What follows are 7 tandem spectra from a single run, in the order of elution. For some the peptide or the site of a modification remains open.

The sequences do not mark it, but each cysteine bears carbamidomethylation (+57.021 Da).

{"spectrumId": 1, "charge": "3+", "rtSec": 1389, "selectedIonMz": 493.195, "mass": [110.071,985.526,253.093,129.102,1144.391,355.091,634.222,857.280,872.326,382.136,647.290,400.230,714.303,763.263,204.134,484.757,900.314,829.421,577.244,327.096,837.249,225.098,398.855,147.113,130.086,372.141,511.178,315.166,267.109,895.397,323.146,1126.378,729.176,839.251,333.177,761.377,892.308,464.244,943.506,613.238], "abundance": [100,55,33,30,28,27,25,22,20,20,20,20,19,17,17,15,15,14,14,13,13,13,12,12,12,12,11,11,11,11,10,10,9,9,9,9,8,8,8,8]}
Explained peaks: {"147.11": "y1 +K", "204.13": "y2 +G", "333.18": "y3 +E", "577.24": "y5 +ED", "714.30": "y6 +H", "253.09": "b2 +HD", "634.22": "b5 +HED", "763.26": "b6 +E", "382.14": "b6++", "900.31": "b7 +H", "1144.39": "b9 +ED", "129.10": "y1-H2O", "130.09": "y1-NH3", "315.17": "y3-H2O", "372.14": "b3-H2O", "1126.38": "b9-H2O", "225.10": "a2", "872.33": "a7", "267.11": "HE internal", "511.18": "HEDE internal", "110.07": "H immonium"}
Potential peptides:
1. HDHEDEHEDEGK with an M+1 precursor - 99%
Residues the ladder does not order: H1-D2, H3-D5, E8-D9

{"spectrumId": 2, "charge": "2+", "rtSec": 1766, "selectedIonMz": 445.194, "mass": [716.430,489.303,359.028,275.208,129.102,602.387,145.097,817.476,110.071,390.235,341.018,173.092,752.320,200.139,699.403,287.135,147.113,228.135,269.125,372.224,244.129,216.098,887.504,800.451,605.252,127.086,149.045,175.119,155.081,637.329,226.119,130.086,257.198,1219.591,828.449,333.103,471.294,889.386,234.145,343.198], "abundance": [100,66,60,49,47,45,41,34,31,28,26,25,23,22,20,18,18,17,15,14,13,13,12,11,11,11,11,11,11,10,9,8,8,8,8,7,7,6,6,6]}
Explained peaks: {"175.12": "y1 +R", "605.25": "y5", "752.32": "y6 +F", "889.39": "precursor", "110.07": "H immonium"}
Potential peptides:
1. HFDEEGR - 65%

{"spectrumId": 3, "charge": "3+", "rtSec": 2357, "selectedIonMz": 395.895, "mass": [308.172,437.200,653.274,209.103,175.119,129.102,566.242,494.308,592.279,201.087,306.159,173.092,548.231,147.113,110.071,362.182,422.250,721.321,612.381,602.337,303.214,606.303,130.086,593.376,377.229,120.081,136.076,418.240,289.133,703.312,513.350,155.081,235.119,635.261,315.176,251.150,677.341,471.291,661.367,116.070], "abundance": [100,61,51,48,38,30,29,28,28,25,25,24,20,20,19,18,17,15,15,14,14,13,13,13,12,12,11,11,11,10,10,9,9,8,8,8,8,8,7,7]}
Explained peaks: {"175.12": "y1 +R", "612.38": "y5"}
Potential peptides:
1. RTQTSPVQIR - 45%

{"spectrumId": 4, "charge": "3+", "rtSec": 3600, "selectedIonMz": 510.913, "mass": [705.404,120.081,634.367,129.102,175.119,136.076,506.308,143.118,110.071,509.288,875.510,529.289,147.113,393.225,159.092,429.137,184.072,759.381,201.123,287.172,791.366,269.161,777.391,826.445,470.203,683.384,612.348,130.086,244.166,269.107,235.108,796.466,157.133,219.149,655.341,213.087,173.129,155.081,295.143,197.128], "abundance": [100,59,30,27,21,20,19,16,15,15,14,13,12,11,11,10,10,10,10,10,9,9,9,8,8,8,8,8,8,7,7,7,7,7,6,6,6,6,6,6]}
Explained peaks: {"147.11": "y1 +K", "244.17": "y2 +P", "826.45": "y7", "269.11": "b2 +MH", "429.14": "b3 +C", "129.10": "y1-H2O", "130.09": "y1-NH3", "655.34": "y5-NH3", "110.07": "H immonium", "136.08": "Y immonium", "159.09": "W immonium"}
Potential peptides:
1. MHCYIPGWEIPK - 80%

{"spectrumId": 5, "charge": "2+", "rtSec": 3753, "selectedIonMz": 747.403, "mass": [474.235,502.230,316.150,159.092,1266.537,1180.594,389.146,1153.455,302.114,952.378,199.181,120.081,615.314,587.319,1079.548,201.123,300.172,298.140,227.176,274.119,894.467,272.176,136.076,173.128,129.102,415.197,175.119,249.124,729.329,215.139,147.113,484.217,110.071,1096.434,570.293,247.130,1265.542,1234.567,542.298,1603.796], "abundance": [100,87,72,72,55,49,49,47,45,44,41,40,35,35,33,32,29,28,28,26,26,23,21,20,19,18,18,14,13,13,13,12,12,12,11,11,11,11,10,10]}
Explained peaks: {"175.12": "y1 +R", "894.47": "y8", "1079.55": "y10 +GQ", "1180.59": "y11 +T", "201.12": "b2 +SL", "173.13": "a2", "120.08": "F immonium"}
Potential peptides:
1. SLITGQSGIDFVTR - 85%
Residues the ladder does not order: S1-L2, G5-Q6, S7-T13

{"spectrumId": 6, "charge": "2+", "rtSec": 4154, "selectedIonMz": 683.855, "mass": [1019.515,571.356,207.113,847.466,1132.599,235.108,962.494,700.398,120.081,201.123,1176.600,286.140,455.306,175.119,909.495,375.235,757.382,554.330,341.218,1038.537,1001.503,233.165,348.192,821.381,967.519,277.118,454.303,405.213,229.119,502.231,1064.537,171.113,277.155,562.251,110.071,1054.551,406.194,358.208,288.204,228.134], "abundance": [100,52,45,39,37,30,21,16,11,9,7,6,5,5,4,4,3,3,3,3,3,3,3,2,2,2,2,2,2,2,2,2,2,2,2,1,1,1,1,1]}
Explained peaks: {"175.12": "y1 +R", "288.20": "y2 +I", "375.24": "y3 +S", "571.36": "y5 +PV", "700.40": "y6 +E", "847.47": "y7 +F", "962.49": "y8 +D", "1019.52": "y9 +G", "1132.60": "y10 +L", "235.11": "b2 +SF", "348.19": "b3 +L", "405.21": "b4 +G", "358.21": "y3-NH3", "554.33": "y5-NH3", "1001.50": "y9-H2O", "502.23": "b5-H2O", "207.11": "a2", "171.11": "LG internal", "201.12": "SI internal", "277.12": "FE internal", "286.14": "LGD internal", "120.08": "F immonium"}
Potential peptides:
1. SFLGDFEPVSIR - 99%
Residues the ladder does not order: S1-F2, P8-V9

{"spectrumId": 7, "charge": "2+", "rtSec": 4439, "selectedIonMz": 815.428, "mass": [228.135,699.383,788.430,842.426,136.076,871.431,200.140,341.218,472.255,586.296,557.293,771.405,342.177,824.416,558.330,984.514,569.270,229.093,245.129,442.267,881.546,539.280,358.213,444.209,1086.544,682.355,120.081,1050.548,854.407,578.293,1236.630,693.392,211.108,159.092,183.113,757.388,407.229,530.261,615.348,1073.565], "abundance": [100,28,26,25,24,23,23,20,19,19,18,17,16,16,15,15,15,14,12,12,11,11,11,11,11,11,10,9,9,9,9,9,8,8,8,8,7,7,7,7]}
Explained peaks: {"788.43": "y7", "1073.57": "y10 +PST", "228.14": "b2 +IN", "341.22": "b3 +L", "442.27": "b4 +T", "557.29": "b5 +D", "842.43": "b8 +PST", "1086.54": "b10 +PF", "771.41": "y7-NH3", "211.11": "b2-NH3", "539.28": "b5-H2O", "824.42": "b8-H2O", "200.14": "a2", "229.09": "NN internal", "245.13": "PF internal", "342.18": "LNN internal", "358.21": "PFL internal", "444.21": "NLTD internal", "472.26": "PFLN internal", "530.26": "PSTPF internal", "586.30": "PFLNN internal", "699.38": "PFLNNL internal", "120.08": "F immonium"}
Potential peptides:
1. INLTDPSTPFLNNLA - 90%
Residues the ladder does not order: I1-N2, P6-T8, P9-F10, L11-A15

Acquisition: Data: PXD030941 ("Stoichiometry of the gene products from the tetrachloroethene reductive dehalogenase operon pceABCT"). Sonication lysis, ultracentrifugation into soluble and membrane fractions, RapiGest, reduction/alkylation, Trypsin/LysC digestion, C18 stage tip; nanoLC C18 150 min gradient on Orbitrap Exploris 480, DDA top10 HCD. Protein cleavage by trypsin. Instrument for these spectra: Orbitrap Exploris 480.